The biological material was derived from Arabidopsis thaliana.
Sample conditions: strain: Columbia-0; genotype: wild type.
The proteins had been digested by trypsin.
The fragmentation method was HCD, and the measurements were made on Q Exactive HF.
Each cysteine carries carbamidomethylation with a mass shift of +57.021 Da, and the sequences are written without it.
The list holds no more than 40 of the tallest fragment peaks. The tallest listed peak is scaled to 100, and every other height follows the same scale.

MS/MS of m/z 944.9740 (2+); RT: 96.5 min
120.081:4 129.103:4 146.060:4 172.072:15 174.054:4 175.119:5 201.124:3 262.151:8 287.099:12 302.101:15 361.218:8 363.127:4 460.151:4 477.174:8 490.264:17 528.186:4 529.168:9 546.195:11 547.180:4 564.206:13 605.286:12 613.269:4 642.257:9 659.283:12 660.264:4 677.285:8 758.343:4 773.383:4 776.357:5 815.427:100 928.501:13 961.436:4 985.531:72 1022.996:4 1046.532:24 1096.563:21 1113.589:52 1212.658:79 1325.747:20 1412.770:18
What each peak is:
| m/z | ion |
|---|---|
| 175.12 | y1 |
| 262.15 | y2 |
| 361.22 | y3 |
| 490.26 | y4 |
| 605.29 | y5 |
| 815.43 | y7 |
| 928.50 | y8 |
| 985.53 | y9 |
| 1113.59 | y10 |
| 1212.66 | y11 |
| 1325.75 | y12 |
| 1412.77 | y13 |
| 172.07 | b2 |
| 287.10 | b3 |
| 477.17 | b4 |
| 564.21 | b5 |
| 677.29 | b6 |
| 776.36 | b7 |
| 961.44 | b9 |
| 1096.56 | y10-NH3 |
| 460.15 | b4-NH3 |
| 546.20 | b5-H2O |
| 547.18 | b5-NH3 |
| 659.28 | b6-H2O |
| 660.26 | b6-NH3 |
| 758.34 | b7-H2O |
| 201.12 | internal-SI |
| 363.13 | internal-GDW[Trp->Kynurenin] |
Matches:
1. NGDW[Trp->Kynurenin]SIVQGLPIDEVSR 90%
Mods: oxidation to kynurenine on W4
Elemental formula: C81H129N23O29
Calculated mass: 1887.9327 Da
Bond coverage: 14 of 16
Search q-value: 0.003
Residues whose order the peaks leave open: N1-G2, P11-I12